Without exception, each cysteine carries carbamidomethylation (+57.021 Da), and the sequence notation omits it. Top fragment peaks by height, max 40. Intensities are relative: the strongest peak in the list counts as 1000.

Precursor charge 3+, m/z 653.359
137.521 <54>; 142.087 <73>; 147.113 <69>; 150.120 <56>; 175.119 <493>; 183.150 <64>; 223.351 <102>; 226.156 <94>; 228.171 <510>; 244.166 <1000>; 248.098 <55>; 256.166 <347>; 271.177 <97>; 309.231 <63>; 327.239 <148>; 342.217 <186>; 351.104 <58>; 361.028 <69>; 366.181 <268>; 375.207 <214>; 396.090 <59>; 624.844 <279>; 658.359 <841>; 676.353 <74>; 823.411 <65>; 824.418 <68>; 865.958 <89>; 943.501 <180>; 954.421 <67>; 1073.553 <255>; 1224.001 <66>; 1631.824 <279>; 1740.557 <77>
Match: VKVSITDSGKGIDPSVMPK (high)
Formula: C85H148N22O28S; Cleavages seen: 7 of 18; From protein: histidine kinase (NVIE_001040, A0A060HFY7); Residues: 519-537; Organism: Nitrososphaera viennensis
Peak annotations: 147.11 is y1, 226.16 is y2-H2O, 228.17 is b2, 244.17 is y2, 309.23 is b3-H2O, 327.24 is b3, 375.21 is y3, 658.36 is y6, 865.96 is y17^2, 943.50 is y9, 1631.82 is y16

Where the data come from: The analysed material came from Nitrososphaera viennensis EN76. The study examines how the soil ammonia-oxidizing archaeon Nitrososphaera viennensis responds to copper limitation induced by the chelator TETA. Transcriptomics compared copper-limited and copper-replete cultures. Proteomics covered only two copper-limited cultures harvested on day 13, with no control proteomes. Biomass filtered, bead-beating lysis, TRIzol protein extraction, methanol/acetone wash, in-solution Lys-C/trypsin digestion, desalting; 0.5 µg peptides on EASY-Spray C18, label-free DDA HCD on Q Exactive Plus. Experimental condition: strain: EN76; material: cells; treatment: copper limitation (TETA chelator); time: 13 days; extract: TRIzol protein extract. enzyme=trypsin. Instrument = Q Exactive Plus. Fragments with a clear isotope pattern were recalculated as singly charged ions.